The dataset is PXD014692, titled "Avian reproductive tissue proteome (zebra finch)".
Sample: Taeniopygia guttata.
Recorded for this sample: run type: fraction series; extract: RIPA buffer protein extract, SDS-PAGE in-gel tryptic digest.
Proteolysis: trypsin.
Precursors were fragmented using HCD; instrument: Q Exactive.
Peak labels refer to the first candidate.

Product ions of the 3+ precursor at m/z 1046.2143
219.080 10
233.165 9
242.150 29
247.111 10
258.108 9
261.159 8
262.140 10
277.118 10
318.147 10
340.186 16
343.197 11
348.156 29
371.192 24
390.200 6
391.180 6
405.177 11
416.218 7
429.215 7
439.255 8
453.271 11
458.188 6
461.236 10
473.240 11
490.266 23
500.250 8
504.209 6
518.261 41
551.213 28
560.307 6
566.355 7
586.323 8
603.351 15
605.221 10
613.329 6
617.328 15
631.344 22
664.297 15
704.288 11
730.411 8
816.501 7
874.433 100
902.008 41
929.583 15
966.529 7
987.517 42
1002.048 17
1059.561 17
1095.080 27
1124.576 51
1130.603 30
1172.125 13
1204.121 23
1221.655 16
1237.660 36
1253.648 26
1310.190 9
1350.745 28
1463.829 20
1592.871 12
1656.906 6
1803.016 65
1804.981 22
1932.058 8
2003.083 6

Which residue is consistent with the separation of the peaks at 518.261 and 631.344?
The residue mass of leucine or isoleucine (L/I) is 113.084, which matches the gap of 113.083.

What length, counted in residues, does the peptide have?
Residues: 28.

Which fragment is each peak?
262.14 = y(2) +DK, 391.18 = y(3) +E, 551.21 = y(4) +C(+57.02), 664.30 = y(5) +L, 874.43 = y(7) +PL, 987.52 = y(8) +L, 1124.58 = y(9) +H, 1237.66 = y(10) +L, 1350.75 = y(11) +I, 1463.83 = y(12) +I, 1592.87 = y(13) +E, 1803.02 = y(15) +PL, 902.01 = y(15)^2, 1932.06 = y(16) +E, 966.53 = y(16)^2, 2003.08 = y(17) +A, 1002.05 = y(17)^2, 1059.56 = y(18)^2 +D, 1095.08 = y(19)^2 +A, 1130.60 = y(20)^2 +A, 1204.12 = y(21)^2 +M(+15.99), 1253.65 = y(22)^2 +V, 1310.19 = y(23)^2 +I, 242.15 = b(3) +GIA, 371.19 = b(4) +E, 518.26 = b(5) +F, 631.34 = b(6) +I, 730.41 = b(7) +V, 1221.66 = y(22)-CH4SO^2, 500.25 = b(5)-H2O, 613.33 = b(6)-H2O, 343.20 = a(4), 490.27 = a(5), 603.35 = a(6), 219.08 = int M(+15.99)A, 233.17 = int FI-CO, 247.11 = int VM(+15.99), 258.11 = int AAD, 261.16 = int FI, 277.12 = int EF, 318.15 = int VM(+15.99)A, 340.19 = int EPL, 348.16 = int AEF, 390.20 = int EFI, 453.27 = int PLEI, 461.24 = int IAEF, 566.36 = int PLEII

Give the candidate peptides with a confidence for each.
GIAEFIVM(+15.99)AADAEPLEIILHLPLLC(+57.02)EDK
Estimated confidence: confident
Not ruled out: none close

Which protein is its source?
NHP2-like protein 1 (SNU13, B5FZ04), residues 49 to 76.

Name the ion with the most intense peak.
Identity of m/z 874.433: y(7) - the last 7 residues (PLLCEDK), charge 1+.

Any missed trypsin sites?
None.

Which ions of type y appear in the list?
y2, y3, y4, y5, y7, y8, y9, y10, y11, y12, y13, y15, y16, y17, y18, y19, y20, y21, y22 and y23.